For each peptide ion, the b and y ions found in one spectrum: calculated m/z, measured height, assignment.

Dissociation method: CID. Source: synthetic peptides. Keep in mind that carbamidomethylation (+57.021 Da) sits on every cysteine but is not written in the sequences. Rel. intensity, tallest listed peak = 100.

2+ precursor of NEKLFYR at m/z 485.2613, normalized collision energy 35
• 175.119 — 15 [y1]
• 244.093 — 6 [b2]
• 299.671 — 5 [y4 2+]
• 338.182 — 53 [y2]
• 363.719 — 4 [y5 2+]
• 372.188 — 11 [b3]
• 398.205 — 4 [b6 2+]
• 428.240 — 100 [y6 2+]
• 598.335 — 4 [y4]
• 632.340 — 17 [b5]
• 726.430 — 7 [y5]
• 795.404 — 9 [b6]
• 855.472 — 10 [y6]

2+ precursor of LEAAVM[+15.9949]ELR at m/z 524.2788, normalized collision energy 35
• 175.119 — 4 [y1]
• 243.134 — 36 [b2]
• 288.203 — 8 [y2]
• 314.171 — 14 [b3]
• 332.178 — 3 [y5 2+]
• 385.208 — 10 [b4]
• 403.215 — 19 [y7 2+]
• 417.246 — 7 [y3]
• 467.737 — 6 [y8 2+]
• 484.277 — 11 [b5]
• 564.281 — 27 [y4]
• 631.312 — 4 [b6]
• 663.349 — 28 [y5]
• 734.387 — 24 [y6]
• 760.355 — 5 [b7]
• 805.424 — 100 [y7]
• 873.439 — 7 [b8]
• 934.466 — 3 [y8]

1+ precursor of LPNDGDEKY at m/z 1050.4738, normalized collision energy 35
• 310.176 — 3 [y2]
• 325.187 — 1 [b3]
• 439.219 — 10 [y3]
• 440.214 — 19 [b4]
• 497.235 — 5 [b5]
• 554.246 — 2 [y4]
• 611.267 — 39 [y5]
• 612.262 — 100 [b6]
• 726.294 — 18 [y6]
• 741.305 — 21 [b7]
• 840.337 — 18 [y7]
• 869.400 — 45 [b8]
• 937.390 — 10 [y8]